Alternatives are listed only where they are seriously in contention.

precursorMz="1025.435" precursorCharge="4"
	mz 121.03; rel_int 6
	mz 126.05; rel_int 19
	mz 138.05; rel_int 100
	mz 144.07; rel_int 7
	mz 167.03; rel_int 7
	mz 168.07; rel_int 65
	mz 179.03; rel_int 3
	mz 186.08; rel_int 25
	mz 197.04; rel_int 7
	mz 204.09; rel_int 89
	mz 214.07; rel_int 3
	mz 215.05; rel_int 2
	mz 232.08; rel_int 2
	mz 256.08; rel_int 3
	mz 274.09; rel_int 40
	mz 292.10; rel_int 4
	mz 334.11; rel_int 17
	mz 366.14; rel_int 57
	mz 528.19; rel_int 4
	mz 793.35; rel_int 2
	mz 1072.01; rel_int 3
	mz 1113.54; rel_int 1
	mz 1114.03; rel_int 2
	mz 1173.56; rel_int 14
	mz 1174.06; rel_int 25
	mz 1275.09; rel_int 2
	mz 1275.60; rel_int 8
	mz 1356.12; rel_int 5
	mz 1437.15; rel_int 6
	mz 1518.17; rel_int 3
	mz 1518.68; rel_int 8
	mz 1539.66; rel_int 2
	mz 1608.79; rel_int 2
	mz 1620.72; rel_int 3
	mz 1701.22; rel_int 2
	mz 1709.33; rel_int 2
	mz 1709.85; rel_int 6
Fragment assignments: -
Likeliest peptide: unknown

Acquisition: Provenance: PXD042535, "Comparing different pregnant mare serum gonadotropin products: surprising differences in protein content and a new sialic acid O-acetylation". Origin (species): Equus caballus. The sample: material: pregnant mare serum gonadotropin product; product: company D. enzyme=trypsin. The peptides were measured on Q Exactive.